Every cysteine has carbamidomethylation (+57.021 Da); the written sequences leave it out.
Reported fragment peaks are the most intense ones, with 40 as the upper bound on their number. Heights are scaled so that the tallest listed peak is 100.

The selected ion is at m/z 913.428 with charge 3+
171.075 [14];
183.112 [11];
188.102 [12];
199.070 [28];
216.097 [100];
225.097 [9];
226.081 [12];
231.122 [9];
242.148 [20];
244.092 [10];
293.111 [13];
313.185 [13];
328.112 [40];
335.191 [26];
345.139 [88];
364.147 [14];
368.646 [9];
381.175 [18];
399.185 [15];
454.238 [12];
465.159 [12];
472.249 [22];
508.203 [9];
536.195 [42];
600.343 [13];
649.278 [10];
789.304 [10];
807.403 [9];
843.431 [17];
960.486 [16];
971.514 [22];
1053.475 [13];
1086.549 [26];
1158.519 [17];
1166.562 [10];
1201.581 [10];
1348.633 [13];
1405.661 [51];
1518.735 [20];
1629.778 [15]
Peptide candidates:
1) TNEVDGYEALQLGFDDKNEKHSTK	99%
PTMs: none
Formula: C117H180N32O44
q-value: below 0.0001
Precursor neutral mass: 2737.262 Da
Order not fixed by the main ion series: T1-N2, V4-Q11, N18-E19, S22-K24
Assignments: 335.19 is y3 | 472.25 is y4 | 600.34 is y5 | 843.43 is y7 | 971.51 is y8 | 1086.55 is y9 | 1201.58 is y10 | 1348.63 is y11 | 1405.66 is y12 | 1518.74 is y13 | 216.10 is b2 | 345.14 is b3 | 454.24 is y4-H2O | 1629.78 is y14-NH3 | 199.07 is b2-NH3 | 328.11 is b3-NH3 | 188.10 is a2 | 225.10 is internal HS | 226.08 is internal NE-H2O | 242.15 is internal LQ | 244.09 is internal NE | 293.11 is internal YE | 313.19 is internal ALQ | 364.15 is internal YEA | 465.16 is internal DGYE

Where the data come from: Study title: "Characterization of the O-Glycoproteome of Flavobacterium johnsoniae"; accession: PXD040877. Source species: Flavobacterium johnsoniae UW101. Sample conditions: strain: UW101; material: soluble fraction; extract: SDS-PAGE gel bands, trypsin digest. enzyme=trypsin. Acquired on Orbitrap Fusion Lumos.